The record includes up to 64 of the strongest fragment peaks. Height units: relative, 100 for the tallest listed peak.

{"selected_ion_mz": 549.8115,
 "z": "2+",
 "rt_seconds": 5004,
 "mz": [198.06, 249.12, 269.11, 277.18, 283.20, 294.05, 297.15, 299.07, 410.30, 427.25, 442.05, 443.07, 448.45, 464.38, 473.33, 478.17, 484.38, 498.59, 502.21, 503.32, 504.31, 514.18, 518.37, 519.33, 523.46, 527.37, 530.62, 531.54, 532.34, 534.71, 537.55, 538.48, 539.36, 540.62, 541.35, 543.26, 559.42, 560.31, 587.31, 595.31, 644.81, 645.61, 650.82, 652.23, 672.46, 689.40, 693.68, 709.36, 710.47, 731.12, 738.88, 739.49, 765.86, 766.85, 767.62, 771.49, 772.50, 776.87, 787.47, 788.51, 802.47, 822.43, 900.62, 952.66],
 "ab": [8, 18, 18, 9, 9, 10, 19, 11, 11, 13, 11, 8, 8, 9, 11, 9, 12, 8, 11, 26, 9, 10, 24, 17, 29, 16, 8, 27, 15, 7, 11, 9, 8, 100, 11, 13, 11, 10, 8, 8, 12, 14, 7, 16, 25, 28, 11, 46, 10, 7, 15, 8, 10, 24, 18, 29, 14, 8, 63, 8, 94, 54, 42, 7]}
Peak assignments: 560.31 -> y6; 689.40 -> y7 +E; 802.47 -> y8 +I; 198.06 -> b2 +[Delta:H(2)C(2)]-NG; 297.15 -> b3 +V; 410.30 -> b4 +I; 709.36 -> b7 +ELG; 952.66 -> b10 +VGS; 543.26 -> y6-NH3; 269.11 -> a3; 540.62 -> p-H2O++; 710.47 -> b7 isotope
ID: [Delta:H(2)C(2)]-NGVIELGVGSK
Probability correct: 0.85
PTMs: an acetaldehyde adduct on the N-terminus
Monoisotopic mass: 1097.6081 Da
Explained intensity: 31%
Bond coverage: 6 of 10
Protein: Large ribosomal subunit protein bL25 (rplY, Q99WA2)
Position in protein: 58-68
Residues whose order the peaks leave open: N1-G2, L6-G7, V8-S10

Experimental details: This sample is of Staphylococcus aureus subsp. aureus str. Newman origin. The peptides result from digestion with trypsin. Fragment ions were generated by CID. Fragment tolerance: 0.5 m/z.